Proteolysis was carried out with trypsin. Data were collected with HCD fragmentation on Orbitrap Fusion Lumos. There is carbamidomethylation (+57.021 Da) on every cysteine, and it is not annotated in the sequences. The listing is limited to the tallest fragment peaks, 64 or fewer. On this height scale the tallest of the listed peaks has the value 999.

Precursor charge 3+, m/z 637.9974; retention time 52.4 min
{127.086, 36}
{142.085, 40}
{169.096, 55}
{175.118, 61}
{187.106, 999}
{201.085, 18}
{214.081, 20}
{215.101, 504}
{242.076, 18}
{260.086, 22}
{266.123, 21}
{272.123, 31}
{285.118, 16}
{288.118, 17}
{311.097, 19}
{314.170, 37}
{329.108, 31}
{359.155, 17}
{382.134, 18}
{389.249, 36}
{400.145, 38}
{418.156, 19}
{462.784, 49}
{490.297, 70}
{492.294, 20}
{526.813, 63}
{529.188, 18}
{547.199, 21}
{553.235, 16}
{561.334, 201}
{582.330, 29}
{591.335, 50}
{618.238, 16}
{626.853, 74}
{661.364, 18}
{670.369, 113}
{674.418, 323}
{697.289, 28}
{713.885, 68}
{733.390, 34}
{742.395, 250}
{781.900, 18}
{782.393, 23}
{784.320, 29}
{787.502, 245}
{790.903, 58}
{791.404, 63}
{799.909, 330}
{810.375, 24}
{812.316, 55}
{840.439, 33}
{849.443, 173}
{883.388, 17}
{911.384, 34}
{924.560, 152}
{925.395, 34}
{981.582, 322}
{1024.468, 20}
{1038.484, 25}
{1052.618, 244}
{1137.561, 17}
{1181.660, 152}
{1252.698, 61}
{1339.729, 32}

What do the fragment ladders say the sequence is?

Taking the precursor at m/z 637.9974 with its charge of 3+, we get a neutral mass of 1910.970 Da.

y series, read from the C-terminus, starting from water plus a proton (19.018):
y1 175.118: +156.100 = R
y3 389.249: +214.131 = a gap (could be L/I + T, in either order)
y4 490.297: +101.048 = T
y5 561.334: +71.037 = A
y6 674.418: +113.084 = L/I
y7 787.502: +113.084 = L/I
y8 924.560: +137.058 = H
y9 981.582: +57.022 = G
y10 1052.618: +71.036 = A
y11 1181.660: +129.042 = E
y12 1252.698: +71.038 = A
y13 1339.729: +87.031 = S
From the last y ion to the whole peptide (MH+): 572.25 = residues not identified by this step

b fragments, read from the N-terminus, starting with one proton (1.007):
b2 215.101: +214.094 = a gap (could be D + V, in either order)
b3 314.170: +99.069 = V

The complement of y 1339.729 lies 259.09 from b 314.170: a gap (could be C(+57.02) + V, or M + Q, in either order)

What the steps support is [gap 214.094]V[gap 259.09]SAEAGHLLAT[gap 214.131]R; they leave the rest open. Leu and Ile weigh the same, so both are written L.

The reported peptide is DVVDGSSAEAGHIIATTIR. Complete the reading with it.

214.094: DV, 214.095 by calculation
259.09: DGS, 259.080 by calculation
214.131: TI, 214.132 by calculation
Its calculated mass is 1910.970 Da, and the precursor gives 1910.970.

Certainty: high, 99%
Peak identities:
| m/z | ion |
|---|---|
| 175.118 | y1 |
| 187.106 | a2 |
| 201.085 | internal AE |
| 215.101 | b2 |
| 242.076 | internal DGS-H2O |
| 260.086 | internal DGS |
| 266.123 | internal AGH |
| 272.123 | internal VDG |
| 288.118 | internal SAE |
| 314.170 | b3 |
| 359.155 | internal VDGS |
| 389.249 | y3 |
| 462.784 | y8++ |
| 490.297 | y4 |
| 526.813 | y10++ |
| 561.334 | y5 |
| 582.330 | y11-H2O++ |
| 591.335 | y11++ |
| 626.853 | y12++ |
| 661.364 | y13-H2O++ |
| 670.369 | y13++ |
| 674.418 | y6 |
| 713.885 | y14++ |
| 733.390 | y15-H2O++ |
| 742.395 | y15++ |
| 787.502 | y7 |
| 790.903 | y16-H2O++ |
| 791.404 | y16-H2O++ 13C |
| 799.909 | y16++ |
| 840.439 | y17-H2O++ |
| 849.443 | y17++ |
| 924.560 | y8 |
| 981.582 | y9 |
| 1052.618 | y10 |
| 1181.660 | y11 |
| 1252.698 | y12 |
| 1339.729 | y13 |